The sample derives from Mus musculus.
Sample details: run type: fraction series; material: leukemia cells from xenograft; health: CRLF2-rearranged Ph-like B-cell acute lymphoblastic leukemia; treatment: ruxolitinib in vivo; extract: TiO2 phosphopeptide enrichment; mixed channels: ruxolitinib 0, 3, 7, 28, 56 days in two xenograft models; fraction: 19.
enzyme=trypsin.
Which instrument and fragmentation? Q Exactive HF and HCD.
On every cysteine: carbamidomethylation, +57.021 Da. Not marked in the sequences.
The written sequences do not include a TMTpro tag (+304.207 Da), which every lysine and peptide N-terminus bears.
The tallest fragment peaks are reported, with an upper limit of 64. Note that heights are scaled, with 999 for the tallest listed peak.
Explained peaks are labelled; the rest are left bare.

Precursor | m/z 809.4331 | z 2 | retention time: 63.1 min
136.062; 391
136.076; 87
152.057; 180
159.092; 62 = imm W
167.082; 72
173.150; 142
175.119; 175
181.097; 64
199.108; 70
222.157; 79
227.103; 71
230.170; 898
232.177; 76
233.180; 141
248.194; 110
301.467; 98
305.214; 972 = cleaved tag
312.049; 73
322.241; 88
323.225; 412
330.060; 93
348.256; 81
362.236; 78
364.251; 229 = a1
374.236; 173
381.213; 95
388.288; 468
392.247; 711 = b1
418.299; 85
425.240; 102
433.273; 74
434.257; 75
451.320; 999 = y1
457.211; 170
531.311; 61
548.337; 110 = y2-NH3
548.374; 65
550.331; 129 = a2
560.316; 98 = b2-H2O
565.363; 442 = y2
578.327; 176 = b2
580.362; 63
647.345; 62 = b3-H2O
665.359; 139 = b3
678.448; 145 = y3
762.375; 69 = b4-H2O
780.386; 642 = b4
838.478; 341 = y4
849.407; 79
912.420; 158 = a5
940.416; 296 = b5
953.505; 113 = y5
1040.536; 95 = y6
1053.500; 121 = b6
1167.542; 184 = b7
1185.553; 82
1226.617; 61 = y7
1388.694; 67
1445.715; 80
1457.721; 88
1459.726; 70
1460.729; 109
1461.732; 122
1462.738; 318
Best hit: SWSDCLNK, almost certain
Chemical formula: C58[13C]14H114N14[15N]4O21S; Precursor error: +2.4 ppm; Explained intensity: 52%; Bonds covered: 7 of 7; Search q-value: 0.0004